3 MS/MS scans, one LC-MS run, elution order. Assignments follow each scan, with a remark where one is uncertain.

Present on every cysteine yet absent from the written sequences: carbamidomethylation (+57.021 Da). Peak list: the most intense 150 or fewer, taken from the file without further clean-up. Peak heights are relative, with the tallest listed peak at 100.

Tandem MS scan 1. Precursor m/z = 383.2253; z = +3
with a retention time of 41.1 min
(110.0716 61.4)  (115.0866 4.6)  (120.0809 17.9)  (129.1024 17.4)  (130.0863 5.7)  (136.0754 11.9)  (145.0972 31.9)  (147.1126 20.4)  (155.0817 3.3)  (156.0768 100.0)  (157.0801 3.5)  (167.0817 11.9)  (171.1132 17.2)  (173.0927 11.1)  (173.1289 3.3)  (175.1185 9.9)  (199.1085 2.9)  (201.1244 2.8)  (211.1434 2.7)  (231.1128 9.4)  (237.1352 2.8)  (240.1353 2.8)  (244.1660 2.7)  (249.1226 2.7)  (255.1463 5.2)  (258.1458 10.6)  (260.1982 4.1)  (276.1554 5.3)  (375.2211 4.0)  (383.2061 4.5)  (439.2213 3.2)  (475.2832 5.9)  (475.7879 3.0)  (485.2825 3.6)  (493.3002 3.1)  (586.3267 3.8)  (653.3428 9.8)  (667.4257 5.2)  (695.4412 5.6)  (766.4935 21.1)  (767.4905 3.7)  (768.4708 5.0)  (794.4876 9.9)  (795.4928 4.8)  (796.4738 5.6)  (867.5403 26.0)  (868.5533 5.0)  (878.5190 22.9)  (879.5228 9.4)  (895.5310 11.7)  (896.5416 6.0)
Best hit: not identified

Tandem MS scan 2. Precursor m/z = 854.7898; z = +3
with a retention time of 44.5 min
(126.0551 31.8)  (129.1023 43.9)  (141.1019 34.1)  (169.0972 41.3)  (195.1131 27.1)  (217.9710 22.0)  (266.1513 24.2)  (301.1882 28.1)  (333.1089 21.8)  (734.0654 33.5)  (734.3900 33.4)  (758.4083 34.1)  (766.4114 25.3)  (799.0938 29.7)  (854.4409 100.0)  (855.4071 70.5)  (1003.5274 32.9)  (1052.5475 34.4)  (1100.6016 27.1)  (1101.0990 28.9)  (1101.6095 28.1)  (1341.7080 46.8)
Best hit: unknown

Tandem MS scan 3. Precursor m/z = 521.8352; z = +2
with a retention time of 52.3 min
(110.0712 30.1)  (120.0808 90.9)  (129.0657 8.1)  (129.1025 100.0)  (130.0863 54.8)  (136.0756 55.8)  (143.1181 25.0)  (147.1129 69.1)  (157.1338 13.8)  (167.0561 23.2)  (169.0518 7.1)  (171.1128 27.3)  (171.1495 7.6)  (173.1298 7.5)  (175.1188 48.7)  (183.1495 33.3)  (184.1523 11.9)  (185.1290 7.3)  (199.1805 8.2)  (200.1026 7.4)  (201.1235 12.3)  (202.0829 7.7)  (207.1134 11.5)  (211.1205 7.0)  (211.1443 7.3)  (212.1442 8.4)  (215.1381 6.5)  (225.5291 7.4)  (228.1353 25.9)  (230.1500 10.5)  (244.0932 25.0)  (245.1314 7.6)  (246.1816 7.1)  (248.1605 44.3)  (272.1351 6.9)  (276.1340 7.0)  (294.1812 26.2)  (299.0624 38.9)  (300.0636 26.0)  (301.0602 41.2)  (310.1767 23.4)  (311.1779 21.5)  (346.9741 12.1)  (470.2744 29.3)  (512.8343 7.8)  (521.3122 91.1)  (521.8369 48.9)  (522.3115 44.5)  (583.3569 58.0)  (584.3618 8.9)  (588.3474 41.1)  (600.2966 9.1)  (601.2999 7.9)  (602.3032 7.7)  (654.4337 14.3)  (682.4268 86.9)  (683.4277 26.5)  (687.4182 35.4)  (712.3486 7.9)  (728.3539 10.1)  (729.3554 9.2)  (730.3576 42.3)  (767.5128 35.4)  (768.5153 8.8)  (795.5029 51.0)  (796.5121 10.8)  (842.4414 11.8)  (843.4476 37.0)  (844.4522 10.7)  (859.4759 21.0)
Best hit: ARIEIVLTK - 90%
PTMs: none; Elemental formula: C47H87N13O13; Calculated mass: 1041.6546 Da; Mass error: +1.2 ppm
Fragment annotation:
  129.1025 y1-H2O
  130.0863 y1-NH3
  147.1129 y1
  211.1205 b2-NH3
  230.1500 y2-H2O
  248.1605 y2
  470.2744 b4
  512.8343 precursor-H2O++
  521.8369 precursor++
  583.3569 b5
  584.3618 b5 isotope
  654.4337 a6
  682.4268 b6
  683.4277 b6 isotope
  767.5128 a7
  768.5153 a7 isotope
  795.5029 b7
  796.5121 b7 isotope

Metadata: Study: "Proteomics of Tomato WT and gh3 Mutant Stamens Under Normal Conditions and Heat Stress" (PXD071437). Sample origin: Solanum lycopersicum. The sample: strain: Micro-Tom; material: stamens from 10 mm floral buds. Protein digestion was performed with trypsin. Instrument for these spectra: Q Exactive.